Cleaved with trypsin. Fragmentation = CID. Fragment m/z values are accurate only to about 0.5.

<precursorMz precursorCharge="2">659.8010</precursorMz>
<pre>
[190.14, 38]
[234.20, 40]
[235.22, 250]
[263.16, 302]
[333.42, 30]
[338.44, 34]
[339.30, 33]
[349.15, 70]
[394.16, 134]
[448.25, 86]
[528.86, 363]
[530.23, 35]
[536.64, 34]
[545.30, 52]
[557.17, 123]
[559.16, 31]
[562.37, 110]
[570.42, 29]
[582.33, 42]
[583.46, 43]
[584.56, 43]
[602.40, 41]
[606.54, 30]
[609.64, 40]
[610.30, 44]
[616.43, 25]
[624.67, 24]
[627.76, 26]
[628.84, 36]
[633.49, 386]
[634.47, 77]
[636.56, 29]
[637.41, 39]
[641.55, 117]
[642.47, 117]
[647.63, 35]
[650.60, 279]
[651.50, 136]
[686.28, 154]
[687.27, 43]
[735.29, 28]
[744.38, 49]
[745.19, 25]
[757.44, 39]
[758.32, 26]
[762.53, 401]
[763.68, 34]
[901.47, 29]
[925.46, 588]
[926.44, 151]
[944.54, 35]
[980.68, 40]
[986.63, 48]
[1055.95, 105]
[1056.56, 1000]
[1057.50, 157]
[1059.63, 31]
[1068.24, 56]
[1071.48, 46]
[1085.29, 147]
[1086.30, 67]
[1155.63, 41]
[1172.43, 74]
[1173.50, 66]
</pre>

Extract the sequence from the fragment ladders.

The precursor is at m/z 659.8010, its charge is 2+, and its neutral mass is 1317.587 Da.

y series, read from the C-terminus, beginning at water plus a proton (19.018):
y2 234.20: +215.18 = a gap, perhaps K/Q + S, or N + T
y3 333.42: +99.22 = V
y4 448.25: +114.83 = D
y5 562.37: +114.12 = N
y6 633.49: +71.12 = A
y7 762.53: +129.04 = E
y8 925.46: +162.93 = Y
y9 1056.56: +131.10 = M
Going from the last y ion to the whole peptide (MH+): 262.03 = a gap, perhaps D + F, or D + M(+15.99), or M + M, or V + Y

b series, N-terminal end first, starting from the mass of a proton (1.007):
b2 263.16: +262.15 = a gap, perhaps D + F, or D + M(+15.99), or M + M, or V + Y
b3 394.16: +131.00 = M
b4 557.17: +163.01 = Y
b5 686.28: +129.11 = E
b6 757.44: +71.16 = A
b 1085.29: +327.85 = a gap, left open
b 1172.43: +87.14 = S
From: last b ion; to: whole peptide (MH+ - H2O); difference: 128.15 = K/Q

Putting the steps together: <gap 262.15>MYEANDVS(K/Q). This is not a full sequence.

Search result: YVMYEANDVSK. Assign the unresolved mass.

The gap of 262.15 is YV, calculated 262.132.
The peptide's calculated mass is 1317.591 Da.

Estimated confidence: 0.99
Interpreted peaks:
mz,ion
234.20,y2+
235.22,a2+
263.16,b2+
333.42,y3+
394.16,b3+
448.25,y4+
528.86,y9++
545.30,y5-NH3+
557.17,b4+
562.37,y5+
633.49,y6+
634.47,y6+ isotope
650.60,precursor-H2O++
686.28,b5+
687.27,b5+ isotope
744.38,y7-H2O+
745.19,y7-H2O+ isotope
757.44,b6+
762.53,y7+
763.68,y7+ isotope
925.46,y8+
926.44,y8+ isotope
1056.56,y9+
1057.50,y9+ isotope
1085.29,b9+
1086.30,b9+ isotope
1172.43,b10+
1173.50,b10+ isotope